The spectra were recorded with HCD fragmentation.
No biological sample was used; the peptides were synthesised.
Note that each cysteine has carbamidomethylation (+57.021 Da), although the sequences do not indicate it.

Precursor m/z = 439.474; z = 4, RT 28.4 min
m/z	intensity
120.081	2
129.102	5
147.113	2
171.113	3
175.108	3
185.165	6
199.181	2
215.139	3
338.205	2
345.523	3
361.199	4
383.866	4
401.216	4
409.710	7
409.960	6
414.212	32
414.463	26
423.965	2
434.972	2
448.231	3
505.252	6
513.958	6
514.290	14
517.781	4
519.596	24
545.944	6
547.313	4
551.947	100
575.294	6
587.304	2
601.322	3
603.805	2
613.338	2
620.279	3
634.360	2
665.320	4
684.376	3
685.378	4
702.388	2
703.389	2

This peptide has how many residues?
A total of 15 residues.

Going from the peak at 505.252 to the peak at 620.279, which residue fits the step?
The gap equals 115.027 and corresponds to aspartate (D), which has a residue mass of 115.027.

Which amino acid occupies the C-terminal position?
The residue is arginine (R).

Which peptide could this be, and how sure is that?
TPARPPRFPDDGSWR (99%)

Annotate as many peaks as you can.
y2 +WR = 361.20 | y3 +S = 448.23 | y4 +G = 505.25 | y5 +D = 620.28 | y11^2+ = 665.32 | y13^3+ +AR = 519.60 | y14^3+ +P = 551.95 | y14^4+ = 414.21 | a2 = 171.11 | prec-H2O^4+ = 434.97 | imm F = 120.08 | y14^4+ isotope = 414.46